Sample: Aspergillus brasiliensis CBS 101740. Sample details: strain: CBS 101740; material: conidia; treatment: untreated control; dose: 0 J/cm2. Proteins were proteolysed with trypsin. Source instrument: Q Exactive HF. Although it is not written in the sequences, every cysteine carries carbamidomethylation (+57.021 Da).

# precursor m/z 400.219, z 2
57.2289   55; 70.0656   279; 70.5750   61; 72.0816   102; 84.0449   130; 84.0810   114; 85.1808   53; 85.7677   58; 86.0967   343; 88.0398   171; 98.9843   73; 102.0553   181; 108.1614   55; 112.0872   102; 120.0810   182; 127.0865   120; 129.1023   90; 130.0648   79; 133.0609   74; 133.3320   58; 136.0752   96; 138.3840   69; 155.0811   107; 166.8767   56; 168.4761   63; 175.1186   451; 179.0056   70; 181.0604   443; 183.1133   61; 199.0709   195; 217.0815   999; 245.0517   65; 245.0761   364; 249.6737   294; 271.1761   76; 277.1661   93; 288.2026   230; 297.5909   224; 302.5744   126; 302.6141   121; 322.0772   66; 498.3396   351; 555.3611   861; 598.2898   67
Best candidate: DEGPILR - more likely than not
Observed mass: 798.423 Da
Peaks accounted for: 70.0656 [P immonium], 84.0449 [E-H2O immonium], 86.0967 [L/I immonium], 88.0398 [a1], 102.0553 [E immonium], 112.0872 [R-NH3 immonium], 127.0865 [internal GP-CO], 155.0811 [internal GP], 175.1186 [y1], 217.0815 [a2], 245.0761 [b2], 249.6737 [y4 2+], 271.1761 [y2-NH3], 288.2026 [y2], 498.3396 [y4], 555.3611 [y5]